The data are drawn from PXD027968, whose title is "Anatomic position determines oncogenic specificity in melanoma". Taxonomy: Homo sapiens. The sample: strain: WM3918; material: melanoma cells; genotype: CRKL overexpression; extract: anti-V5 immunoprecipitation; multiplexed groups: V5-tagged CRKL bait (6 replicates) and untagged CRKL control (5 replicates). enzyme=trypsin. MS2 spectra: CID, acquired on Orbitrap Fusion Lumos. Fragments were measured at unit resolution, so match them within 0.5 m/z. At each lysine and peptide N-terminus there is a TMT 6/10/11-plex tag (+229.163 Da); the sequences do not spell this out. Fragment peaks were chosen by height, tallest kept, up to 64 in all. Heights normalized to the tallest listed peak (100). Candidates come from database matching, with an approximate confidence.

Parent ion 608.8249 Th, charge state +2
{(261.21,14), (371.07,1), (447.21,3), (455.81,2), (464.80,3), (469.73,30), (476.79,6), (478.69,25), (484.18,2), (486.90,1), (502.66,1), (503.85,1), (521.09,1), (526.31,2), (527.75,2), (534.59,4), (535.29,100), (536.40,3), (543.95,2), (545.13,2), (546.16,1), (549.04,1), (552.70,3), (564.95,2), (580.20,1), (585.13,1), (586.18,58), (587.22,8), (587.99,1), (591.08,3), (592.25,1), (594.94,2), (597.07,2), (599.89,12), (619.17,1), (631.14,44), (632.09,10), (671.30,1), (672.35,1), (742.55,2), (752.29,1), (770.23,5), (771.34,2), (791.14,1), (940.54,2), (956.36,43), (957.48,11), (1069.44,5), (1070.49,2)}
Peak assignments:
| m/z | ion |
|---|---|
| 261.21 | y2 |
| 447.21 | y3 |
| 631.14 | y5 |
| 586.18 | b3 |
| 770.23 | b5 |
| 956.36 | b6 |
| 1069.44 | b7 |
| 599.89 | precursor-H2O^2 |
| 587.22 | b3+i |
| 632.09 | y5+i |
| 771.34 | b5+i |
| 957.48 | b6+i |
| 1070.49 | b7+i |
Hits:
* QEVPSWLE (0.99)
Modifications: only the fixed ones
Cleavages seen: 4 of 7
Observed mass: 1215.635 Da
Residues whose order the peaks leave open: Q1-V3, P4-S5